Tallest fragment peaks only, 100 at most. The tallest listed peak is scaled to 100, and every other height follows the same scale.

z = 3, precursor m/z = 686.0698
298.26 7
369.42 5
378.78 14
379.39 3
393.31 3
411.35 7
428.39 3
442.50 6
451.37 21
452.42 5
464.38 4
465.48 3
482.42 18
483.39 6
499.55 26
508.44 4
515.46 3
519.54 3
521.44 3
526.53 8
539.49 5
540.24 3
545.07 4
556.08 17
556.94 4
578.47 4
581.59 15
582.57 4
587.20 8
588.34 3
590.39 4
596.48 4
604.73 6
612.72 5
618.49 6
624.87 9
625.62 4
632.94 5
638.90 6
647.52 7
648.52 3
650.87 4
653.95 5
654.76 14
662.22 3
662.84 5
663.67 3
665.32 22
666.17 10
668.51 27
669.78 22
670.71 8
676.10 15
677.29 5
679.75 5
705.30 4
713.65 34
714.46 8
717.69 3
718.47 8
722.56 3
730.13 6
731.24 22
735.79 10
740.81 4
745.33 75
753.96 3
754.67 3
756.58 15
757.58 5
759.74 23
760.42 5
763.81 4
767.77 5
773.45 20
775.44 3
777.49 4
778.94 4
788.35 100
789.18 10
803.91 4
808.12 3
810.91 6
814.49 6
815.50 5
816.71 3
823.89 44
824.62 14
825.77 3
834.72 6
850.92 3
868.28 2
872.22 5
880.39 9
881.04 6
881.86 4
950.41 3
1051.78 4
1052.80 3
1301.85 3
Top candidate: SPLLAGGSPPQPVVPAHK[TMTpro]
Confidence: confident
Theoretical neutral mass: 2055.1801 Da
Matched intensity: 39%
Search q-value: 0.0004
Protein match: Nucleoporin NUP35 (NUP35, Q8NFH5)
Location: 66-83
Species: Homo sapiens
Precursor neutral mass: 2055.188 Da
Order taken from the database: S1-P2, S8-Q11, P12-V14, P15-H17
Assignments: 451.37 (y1), 756.58 (y4), 378.78 (y4++), 1051.78 (y7), 731.24 (y11++), 759.74 (y12++), 788.35 (y13++), 823.89 (y14++), 880.39 (y15++), 587.20 (y15+++), 624.87 (y16+++), 298.26 (b3), 411.35 (b4), 482.42 (b5), 539.49 (b6), 596.48 (b7), 464.38 (b5-H2O), 521.44 (b6-H2O), 665.32 (b8-H2O), 452.42 (y1 M+1), 483.39 (b5 M+1), 666.17 (b8-H2O M+1), 757.58 (y4 M+1), 1052.80 (y7 M+1)

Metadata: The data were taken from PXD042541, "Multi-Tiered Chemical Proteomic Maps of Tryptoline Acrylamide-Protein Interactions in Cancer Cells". Sample species: Homo sapiens. Recorded for this sample: strain: Ramos; material: cells. Enzyme used for proteolysis: trypsin. Fragmentation: CID. Fragment tolerance: 0.5 m/z.